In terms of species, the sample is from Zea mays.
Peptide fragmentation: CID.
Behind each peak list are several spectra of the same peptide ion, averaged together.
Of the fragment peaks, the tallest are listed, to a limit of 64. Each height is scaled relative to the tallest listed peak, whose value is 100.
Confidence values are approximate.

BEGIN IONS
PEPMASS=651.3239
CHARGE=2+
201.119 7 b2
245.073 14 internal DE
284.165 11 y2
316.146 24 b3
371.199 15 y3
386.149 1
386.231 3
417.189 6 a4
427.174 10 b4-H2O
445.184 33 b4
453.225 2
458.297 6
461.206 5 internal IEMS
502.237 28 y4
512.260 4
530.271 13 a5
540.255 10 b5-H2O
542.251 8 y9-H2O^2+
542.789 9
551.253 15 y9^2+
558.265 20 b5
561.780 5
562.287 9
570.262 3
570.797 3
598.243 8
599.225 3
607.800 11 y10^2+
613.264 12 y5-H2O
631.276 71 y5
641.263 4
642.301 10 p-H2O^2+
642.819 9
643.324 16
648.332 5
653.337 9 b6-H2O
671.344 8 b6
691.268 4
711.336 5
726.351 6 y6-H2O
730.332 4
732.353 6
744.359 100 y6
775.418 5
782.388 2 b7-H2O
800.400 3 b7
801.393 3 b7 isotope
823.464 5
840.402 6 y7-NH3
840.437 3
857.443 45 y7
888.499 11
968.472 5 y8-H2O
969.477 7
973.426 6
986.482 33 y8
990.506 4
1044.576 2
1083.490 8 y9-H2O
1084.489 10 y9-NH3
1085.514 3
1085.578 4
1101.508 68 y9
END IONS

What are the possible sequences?
SLDELIEMSHK (confidence 99%)

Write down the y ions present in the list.
y2, y3, y4, y5, y6, y7, y8, y9 and y10.

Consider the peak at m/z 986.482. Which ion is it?
The peak at m/z 986.482 is the ion y8, which here means the last 8 residues (ELIEMSHK), charge 1+.